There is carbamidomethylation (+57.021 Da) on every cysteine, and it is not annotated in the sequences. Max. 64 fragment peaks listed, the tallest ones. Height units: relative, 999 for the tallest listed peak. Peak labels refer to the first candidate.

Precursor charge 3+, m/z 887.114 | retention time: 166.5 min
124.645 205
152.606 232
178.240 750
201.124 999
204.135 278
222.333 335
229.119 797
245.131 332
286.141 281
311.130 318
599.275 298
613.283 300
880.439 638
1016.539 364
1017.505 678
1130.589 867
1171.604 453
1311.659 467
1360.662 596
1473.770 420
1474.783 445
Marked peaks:
204.14: y2
880.44: y8
1017.51: y9
1130.59: y10
1473.77: y13
229.12: b2
201.12: a2
245.13: int IM
1474.78: y13 M+1
What it could be:
* EVVDSVTNNDIIMVLHSFDLDVGK 90%
Molecular formula: C116H187N29O40S
Measured neutral mass: 2658.320 Da
Stretches of unproven order: E1-V2, V3-I11, I12-V14, S17-V22, G23-K24

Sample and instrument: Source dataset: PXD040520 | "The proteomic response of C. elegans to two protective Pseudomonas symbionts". Taxonomy: Caenorhabditis elegans. Sample conditions: material: whole body; genotype: wild type; treatment: Pseudomonas lurida MYb11; time: 12 h post L4 (young adult); medium: peptone-free medium plates. Proteins were subjected to digestion with trypsin. Spectra were acquired by HCD fragmentation; the instrument was Orbitrap Fusion Lumos.